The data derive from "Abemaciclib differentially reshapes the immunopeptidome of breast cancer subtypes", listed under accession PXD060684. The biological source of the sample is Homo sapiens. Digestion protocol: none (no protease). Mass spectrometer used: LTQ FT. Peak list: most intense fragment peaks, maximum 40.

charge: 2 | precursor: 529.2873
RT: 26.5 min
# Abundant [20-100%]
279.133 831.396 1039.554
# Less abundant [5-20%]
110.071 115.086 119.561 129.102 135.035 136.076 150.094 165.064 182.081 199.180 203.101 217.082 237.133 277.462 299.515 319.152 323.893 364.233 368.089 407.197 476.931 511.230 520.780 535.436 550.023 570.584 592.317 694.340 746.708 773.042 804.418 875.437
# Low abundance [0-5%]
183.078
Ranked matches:
* IIHTGEKPY, probability 0.45
* LIHTGEKPY, probability 0.20
* ILHTGEKPY, probability 0.20
* LLHTGEKPY, probability 0.10
These differ only by I and L, which have the same mass.
Precursor neutral mass: 1056.560 Da
Fragment assignments for the first candidate:
mz,ion
831.40,y7
279.13,y2
110.07,immonium H
694.34,y6
182.08,y1
407.20,y7-18^2
364.23,b3
199.18,a2
136.08,immonium Y